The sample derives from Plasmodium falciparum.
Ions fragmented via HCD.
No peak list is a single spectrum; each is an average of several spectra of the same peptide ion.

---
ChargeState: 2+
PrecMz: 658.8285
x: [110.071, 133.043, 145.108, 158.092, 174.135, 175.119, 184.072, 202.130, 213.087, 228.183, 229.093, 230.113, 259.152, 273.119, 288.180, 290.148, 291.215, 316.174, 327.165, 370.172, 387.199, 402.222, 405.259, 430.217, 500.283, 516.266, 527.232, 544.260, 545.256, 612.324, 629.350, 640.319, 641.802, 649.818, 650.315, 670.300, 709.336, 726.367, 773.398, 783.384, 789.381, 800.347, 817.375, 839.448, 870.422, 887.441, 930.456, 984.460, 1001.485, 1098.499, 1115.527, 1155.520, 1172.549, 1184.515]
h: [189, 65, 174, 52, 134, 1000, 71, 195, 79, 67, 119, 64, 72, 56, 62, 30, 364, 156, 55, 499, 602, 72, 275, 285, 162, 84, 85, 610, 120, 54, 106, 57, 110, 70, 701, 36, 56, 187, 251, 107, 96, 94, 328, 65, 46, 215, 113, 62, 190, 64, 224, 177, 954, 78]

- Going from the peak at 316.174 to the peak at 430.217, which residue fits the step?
  The gap amounts to 114.043; the matching residue is asparagine (N) at residue mass 114.043.

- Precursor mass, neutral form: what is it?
  Using (m/z − 1.00728) × 2, the mass is 1315.642 Da.

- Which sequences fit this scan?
  (+144.10)-GNNNIC(+57.02)IPDR
Reliability: 99%

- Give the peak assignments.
  175.119	y1
650.315	p-NH3++
544.260	b4
387.199	y3
370.172	y3-NH3
817.375	b6
430.217	b3
773.398	y6
1115.527	y9
887.441	y7
202.130	b1
1001.485	y8
145.108	tag ion
500.283	y4
316.174	b2
174.135	a1
545.256	b4 isotope
229.093	internal NN
930.456	b7
789.381	a6
800.347	b6-NH3
527.232	b4-NH3
516.266	a4
213.087	internal PD
402.222	a3
649.818	p-H2O++
133.043	C(cam) immonium
1098.499	y9-NH3
288.180	a2
984.460	y8-NH3
640.319	b5-NH3
273.119	y2-NH3
158.092	y1-NH3
870.422	y7-NH3
290.148	y2

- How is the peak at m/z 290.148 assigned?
  At m/z 290.148 the ion is y2, which denotes the last 2 residues (DR), charge 1+.